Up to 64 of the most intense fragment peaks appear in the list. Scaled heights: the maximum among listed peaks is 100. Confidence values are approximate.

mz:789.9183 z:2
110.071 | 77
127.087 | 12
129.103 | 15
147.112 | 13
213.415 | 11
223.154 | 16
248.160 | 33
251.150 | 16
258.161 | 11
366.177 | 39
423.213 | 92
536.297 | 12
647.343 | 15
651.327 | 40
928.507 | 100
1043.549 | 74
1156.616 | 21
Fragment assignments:
y_1	147.11
y_2	248.16
y_8	928.51
y_10	1156.62
y_11(2+)	647.34
b_3	423.21
b_4	536.30
b_5	651.33
y_1-H2O	129.10
a_2	258.16
int HL-CO	223.15
int HL	251.15
int HLD	366.18
H immonium	110.07
Top hit: VWHLDPVQEQVTK
Assignment confidence: very high, 99%
Chemical formula: C72H111N19O21
Mass error: +1.2 ppm
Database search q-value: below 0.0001
Measured neutral mass: 1577.822 Da
Order taken from the database: V1-W2, P6-V11

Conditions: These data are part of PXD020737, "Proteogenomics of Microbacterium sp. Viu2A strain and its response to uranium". Organism of origin: Microbacterium sp. Conditions of this sample: strain: Viu2A. Proteolysis was carried out with trypsin. Measured on Q Exactive HF.